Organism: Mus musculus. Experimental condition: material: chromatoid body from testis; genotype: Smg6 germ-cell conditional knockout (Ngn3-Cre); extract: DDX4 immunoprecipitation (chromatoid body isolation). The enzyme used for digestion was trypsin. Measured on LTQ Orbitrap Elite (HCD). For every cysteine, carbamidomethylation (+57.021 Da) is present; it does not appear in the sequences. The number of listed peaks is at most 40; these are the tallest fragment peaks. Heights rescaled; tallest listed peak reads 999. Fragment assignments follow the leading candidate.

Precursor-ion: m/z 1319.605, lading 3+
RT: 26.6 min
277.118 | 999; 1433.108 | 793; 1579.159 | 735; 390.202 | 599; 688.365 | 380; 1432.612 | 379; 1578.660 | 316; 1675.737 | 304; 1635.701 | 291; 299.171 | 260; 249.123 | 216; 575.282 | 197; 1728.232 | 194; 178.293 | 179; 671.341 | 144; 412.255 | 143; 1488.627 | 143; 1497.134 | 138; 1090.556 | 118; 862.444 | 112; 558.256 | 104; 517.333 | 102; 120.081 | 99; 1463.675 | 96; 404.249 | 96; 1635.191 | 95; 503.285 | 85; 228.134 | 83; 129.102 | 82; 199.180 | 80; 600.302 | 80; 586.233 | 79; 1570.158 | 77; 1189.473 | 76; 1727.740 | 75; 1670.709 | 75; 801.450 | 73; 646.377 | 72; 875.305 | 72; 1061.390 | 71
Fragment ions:
404.249 → y3+
517.333 → y4+
646.377 → y5+
862.444 → y7+
1090.556 → y9+
1463.675 → y12+
1675.737 → y14+
1432.612 → y23++
1497.134 → y24++
1578.660 → y25++
1635.191 → y26++
1670.709 → y27++
1727.740 → y28++
277.118 → b2+
390.202 → b3+
503.285 → b4+
688.365 → b6+
801.450 → b7+
129.102 → y1-H2O+
1488.627 → y24-NH3++
1570.158 → y25-NH3++
600.302 → b5-NH3+
671.341 → b6-NH3+
249.123 → a2+
228.134 → int(IN)
299.171 → int(INA)
412.255 → int(IINA)
586.233 → int(PTEEE)
120.081 → F immonium
1433.108 → y23++ M+1
1579.159 → y25++ M+1
1635.701 → y26++ M+1
1728.232 → y28++ M+1
Leading candidate: FEIINAIYEPTEEECEWKPDEEDEVSEELKEK (very likely, 90%)
Mods: only the fixed ones; Formula: C173H258N38O66S; Intensity explained: 91%; Backbone bonds with an ion: 15 of 31; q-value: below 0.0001; Species: Mus musculus; Precursor neutral mass: 3955.793 Da; Order not fixed by the main ion series: F1-E2, P10-K18, P19-D20, E21-D23, E24-V25, S26-E27, K30-K32